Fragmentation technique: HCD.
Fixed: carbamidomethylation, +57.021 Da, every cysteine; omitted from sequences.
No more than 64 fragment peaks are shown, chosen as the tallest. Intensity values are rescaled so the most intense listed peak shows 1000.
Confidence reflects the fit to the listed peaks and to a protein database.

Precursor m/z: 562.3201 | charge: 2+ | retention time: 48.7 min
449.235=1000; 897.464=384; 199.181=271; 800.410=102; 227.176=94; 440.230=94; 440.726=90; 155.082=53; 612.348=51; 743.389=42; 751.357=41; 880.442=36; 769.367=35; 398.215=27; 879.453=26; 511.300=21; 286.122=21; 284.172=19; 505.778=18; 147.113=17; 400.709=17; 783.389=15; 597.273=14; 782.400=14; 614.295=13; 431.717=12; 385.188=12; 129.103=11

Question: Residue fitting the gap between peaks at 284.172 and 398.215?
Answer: Taking the difference yields 114.043, in agreement with asparagine (N), residue mass 114.043.

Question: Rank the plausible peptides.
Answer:
  IIPGMTLNHK (firm, 99%)

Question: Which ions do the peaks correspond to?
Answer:
147.113: y1
284.172: y2
398.215: y3
511.300: y4
612.348: y5
743.389: y6
800.410: y7
400.709: y7^2
897.464: y8
449.235: y8^2
505.778: y9^2
227.176: b2
129.103: y1-18
782.400: y7-18
783.389: y7-17
879.453: y8-18
880.442: y8-17
440.230: y8-18^2
440.726: y8-17^2
199.181: a2
155.082: int. PG
286.122: int. PGM
614.295: int. PGMTLN

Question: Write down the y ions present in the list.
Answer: y1, y2, y3, y4, y5, y6, y7, y8 and y9.

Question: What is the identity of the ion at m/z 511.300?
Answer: You are looking at y4 at m/z 511.300, which corresponds to the last 4 residues (LNHK), charge 1+.

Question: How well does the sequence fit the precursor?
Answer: That is an error of +3.3 ppm, since the calculated m/z is 562.3183.

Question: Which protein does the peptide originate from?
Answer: Tubby-related protein 3 (TULP3, O75386), residues 324 to 333.